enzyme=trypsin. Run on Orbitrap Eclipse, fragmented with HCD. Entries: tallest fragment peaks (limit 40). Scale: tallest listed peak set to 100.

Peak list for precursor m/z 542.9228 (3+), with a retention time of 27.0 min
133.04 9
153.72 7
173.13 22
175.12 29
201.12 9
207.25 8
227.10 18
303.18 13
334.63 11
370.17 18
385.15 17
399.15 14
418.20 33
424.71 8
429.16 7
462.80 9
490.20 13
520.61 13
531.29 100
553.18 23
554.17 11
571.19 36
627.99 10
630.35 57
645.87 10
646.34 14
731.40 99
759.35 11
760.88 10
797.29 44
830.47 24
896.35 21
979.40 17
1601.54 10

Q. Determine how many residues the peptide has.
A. 14 residues.

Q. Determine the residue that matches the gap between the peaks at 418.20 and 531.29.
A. They sit 113.09 apart, and that matches leucine or isoleucine (L/I) (residue mass 113.08).

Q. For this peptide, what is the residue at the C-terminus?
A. Arginine (R).

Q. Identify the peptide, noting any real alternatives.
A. ESHGC[+57.0215]PEVTVINER
Certainty: almost certain, 99%

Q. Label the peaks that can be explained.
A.
C(cam) immonium	133.04
int(VT-CO)	173.13
y1	175.12
int(VT)	201.12
int(PE)	227.10
b6++	334.63
b7++	399.15
y3	418.20
b9-H2O++	490.20
y4	531.29
b5-H2O	553.18
b5	571.19
y5	630.35
y6	731.40
b7	797.29
y7	830.47
b8	896.35
b9-H2O	979.40

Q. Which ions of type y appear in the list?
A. y1, y3, y4, y5, y6 and y7.

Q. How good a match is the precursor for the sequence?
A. Expected m/z 542.9229; deviation -0.1 ppm.

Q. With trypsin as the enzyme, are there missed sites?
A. Missed cleavages: none.